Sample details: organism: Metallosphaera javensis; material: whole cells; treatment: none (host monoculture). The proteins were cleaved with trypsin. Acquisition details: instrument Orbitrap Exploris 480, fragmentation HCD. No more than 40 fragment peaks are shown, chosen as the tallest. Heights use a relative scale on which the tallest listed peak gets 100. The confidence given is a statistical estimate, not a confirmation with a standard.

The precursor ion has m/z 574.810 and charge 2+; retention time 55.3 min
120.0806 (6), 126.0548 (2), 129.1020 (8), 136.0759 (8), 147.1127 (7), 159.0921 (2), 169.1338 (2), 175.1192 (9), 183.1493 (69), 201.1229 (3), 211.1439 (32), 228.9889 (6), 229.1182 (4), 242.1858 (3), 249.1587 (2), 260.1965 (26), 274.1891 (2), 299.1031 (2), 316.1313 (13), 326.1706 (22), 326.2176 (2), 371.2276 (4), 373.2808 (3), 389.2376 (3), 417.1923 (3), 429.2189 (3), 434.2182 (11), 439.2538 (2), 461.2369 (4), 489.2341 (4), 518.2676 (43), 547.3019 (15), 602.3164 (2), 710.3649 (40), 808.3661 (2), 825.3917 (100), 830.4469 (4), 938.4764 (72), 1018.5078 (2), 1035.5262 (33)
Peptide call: IPLDYLC(+57.02)VR - 99%
Modifications: carbamidomethylation on C7
Molecular formula: C52H85N13O14S
Theoretical neutral mass: 1147.6060 Da
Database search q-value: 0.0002
Neutral mass: 1147.605 Da
Stretches of unproven order: none
Fragment annotation:
y6	825.39
y7	938.48
a2	183.15
y8++	518.27
y5	710.36
y8	1035.53
b2	211.14
int PLD	326.17
y4	547.30
y3	434.22
y1	175.12
Y immonium	136.08
int LD	229.12
int PLDY	489.23
int LD-CO	201.12
y3-NH3	417.19
y2	274.19
b4	439.25
y8-NH3	1018.51
y6-NH3	808.37
b5	602.32